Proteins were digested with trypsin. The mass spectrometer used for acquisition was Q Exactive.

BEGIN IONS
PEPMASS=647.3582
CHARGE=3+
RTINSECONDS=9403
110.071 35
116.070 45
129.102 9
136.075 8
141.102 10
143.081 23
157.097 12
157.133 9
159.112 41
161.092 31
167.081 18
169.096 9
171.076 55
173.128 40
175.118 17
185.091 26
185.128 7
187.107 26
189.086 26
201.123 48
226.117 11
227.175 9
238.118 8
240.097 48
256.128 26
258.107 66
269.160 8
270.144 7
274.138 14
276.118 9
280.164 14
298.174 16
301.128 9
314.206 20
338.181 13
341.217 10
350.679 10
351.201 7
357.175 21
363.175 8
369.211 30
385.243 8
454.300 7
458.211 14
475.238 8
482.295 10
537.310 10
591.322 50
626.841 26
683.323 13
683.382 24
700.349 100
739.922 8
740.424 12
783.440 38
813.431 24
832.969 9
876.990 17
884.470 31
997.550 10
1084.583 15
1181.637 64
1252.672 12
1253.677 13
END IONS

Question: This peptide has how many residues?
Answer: Length: 18 residues.

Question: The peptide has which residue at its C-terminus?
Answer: Arginine, i.e. R.

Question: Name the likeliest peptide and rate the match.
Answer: STSVSLLAPSLALPQHYR
Probability correct: 0.99

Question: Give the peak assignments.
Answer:
110.07 imm(H)
136.08 imm(Y)
141.10 int. AP-CO
157.10 int. PS-CO
157.13 int. LA-CO
159.11 int. SV-CO
161.09 a2+
167.08 int. PS-H2O
169.10 int. AP
171.08 b2-H2O+
173.13 int. SL-CO
175.12 y1+
185.09 int. PS
185.13 int. LA
187.11 int. SV
189.09 b2+
201.12 int. SL
226.12 int. PQ
227.18 int. LL
238.12 int. APS-H2O
256.13 int. APS
258.11 b3-H2O+
274.14 int. SVS
276.12 b3+
280.16 int. PSL-H2O
298.17 int. PSL
301.13 int. HY
314.21 int. SLL
338.18 y2+
350.68 y5++
357.18 b4-H2O+
363.18 int. PQH
369.21 int. LAPS
385.24 int. SLLA
458.21 y3-NH3+
475.24 y3+
482.30 int. PSLAL
591.32 y10++
626.84 y11++
683.32 y5-NH3+
683.38 y12++
700.35 y5+
739.92 y13++
740.42 y13++ iso1
783.44 y14++
813.43 y6+
832.97 y15++
884.47 y7+
997.55 y8+
1084.58 y9+
1181.64 y10+
1252.67 y11+
1253.68 y11+ iso1

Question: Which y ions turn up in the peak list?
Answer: y1, y2, y3, y5, y6, y7, y8, y9, y10, y11, y12, y13, y14 and y15.